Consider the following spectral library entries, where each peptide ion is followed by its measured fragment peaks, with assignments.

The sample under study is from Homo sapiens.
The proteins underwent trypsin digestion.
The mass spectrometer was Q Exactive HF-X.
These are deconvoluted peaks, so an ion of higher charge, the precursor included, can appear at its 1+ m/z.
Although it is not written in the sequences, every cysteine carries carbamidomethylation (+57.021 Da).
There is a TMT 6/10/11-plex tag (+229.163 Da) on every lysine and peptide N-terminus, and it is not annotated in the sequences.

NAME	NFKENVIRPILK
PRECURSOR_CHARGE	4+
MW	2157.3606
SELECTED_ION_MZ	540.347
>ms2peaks
110.071 5
112.087 5 "imm R-NH3"
120.081 8 "imm F"
183.150 7
188.160 4
211.144 3
230.171 36 "intact tag"
253.167 4
344.214 6 "b1"
376.277 18 "y1"
489.361 18 "y2"
602.445 4 "y3"
699.499 23 "y4"
838.573 5 "y5-NH3"
848.541 8 "b3"
925.075 6
977.584 10 "b4"
1063.631 5 "a5"
1091.627 38 "b5"
1162.701 17 "a6"
1181.797 6 "y8"
1190.696 21 "b6"
1303.779 9 "b7"
1320.806 5
1442.853 8 "b8-NH3"
1459.881 3 "b8"
1643.995 3
1658.042 3
1686.987 4
1772.087 8
1801.115 7
1827.098 11
1832.114 4
1844.120 34
1850.137 13
1930.211 8
1984.224 9
1987.231 6
2002.250 100
2158.371 68 "precursor"
Confidence in the match: 99%

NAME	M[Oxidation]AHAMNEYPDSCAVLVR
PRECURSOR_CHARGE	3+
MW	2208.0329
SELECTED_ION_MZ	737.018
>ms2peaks
104.053 6 "imm M"
110.072 26 "imm H"
136.076 20 "imm Y"
175.120 32 "y1"
213.088 9 "internal PD"
230.171 60 "intact tag"
244.094 10 "internal NE"
247.159 12
255.146 12
272.173 6
376.277 11
384.248 10 "b2-CH4SO"
387.273 8 "y3"
423.236 6
448.244 9 "b2"
493.311 7
521.305 50 "b3-CH4SO"
531.190 10 "internal PDSCA"
557.309 64 "a3"
557.379 8 "y5"
564.347 6
585.304 100 "b3"
592.343 39 "b4-CH4SO"
628.346 15 "a4"
630.258 7 "internal PDSCAV"
656.341 77 "b4"
723.383 14 "b5-CH4SO"
787.381 18 "b5"
804.443 45 "y7"
837.427 35 "b6-CH4SO"
873.430 10 "a6"
901.424 39 "b6"
919.470 21 "y8"
938.477 9
966.470 28 "b7-CH4SO"
1002.472 9 "a7"
1016.523 81 "y9"
1030.468 29 "b7"
1179.587 10 "y10"
2788.445 8
Confidence in the match: 99%